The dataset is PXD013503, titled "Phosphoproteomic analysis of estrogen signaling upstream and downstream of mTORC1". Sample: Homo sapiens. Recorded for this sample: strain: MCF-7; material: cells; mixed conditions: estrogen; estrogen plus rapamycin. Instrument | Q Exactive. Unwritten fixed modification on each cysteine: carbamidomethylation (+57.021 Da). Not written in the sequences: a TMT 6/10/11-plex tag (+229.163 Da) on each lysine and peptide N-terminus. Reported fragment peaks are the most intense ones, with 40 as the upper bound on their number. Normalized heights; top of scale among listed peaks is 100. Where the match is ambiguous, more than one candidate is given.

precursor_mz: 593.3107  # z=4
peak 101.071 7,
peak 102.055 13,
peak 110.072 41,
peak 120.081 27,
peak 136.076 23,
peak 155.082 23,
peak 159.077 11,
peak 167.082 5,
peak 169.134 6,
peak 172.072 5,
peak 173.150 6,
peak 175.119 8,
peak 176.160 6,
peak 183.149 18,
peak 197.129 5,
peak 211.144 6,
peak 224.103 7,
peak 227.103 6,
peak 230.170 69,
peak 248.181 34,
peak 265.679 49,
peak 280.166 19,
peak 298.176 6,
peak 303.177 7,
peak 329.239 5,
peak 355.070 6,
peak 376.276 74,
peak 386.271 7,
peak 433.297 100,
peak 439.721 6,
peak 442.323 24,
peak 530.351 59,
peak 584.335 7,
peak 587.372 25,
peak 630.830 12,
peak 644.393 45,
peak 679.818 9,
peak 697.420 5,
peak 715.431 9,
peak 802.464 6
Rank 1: RES[Phospho]LTSFGNGPLSAGGPGK
Certainty: toss-up
Competing matches: RESLTS[Phospho]FGNGPLSAGGPGK (long shot); RESLT[Phospho]SFGNGPLSAGGPGK (long shot)
Too few site-determining ions to place the modification firmly.
Protein's organism: Homo sapiens
Neutral mass: 2369.214 Da
Interpreted peaks for the leading candidate:
433.297	y2
376.276	y1
230.170	cleaved tag
530.351	y3
265.679	y3^2+
644.393	y5
120.081	F immonium
587.372	y4
155.082	GP internal
280.166	PLS-18 internal
183.149	PL-28 internal
102.055	E immonium
630.830	b10-98^2+
159.077	SA internal
679.818	b10^2+
715.431	y6
386.271	b1
584.335	b3-98
211.144	PL internal
439.721	b5-18^2+
298.176	PLS internal
802.464	y7
172.072	GN internal
697.420	b4-98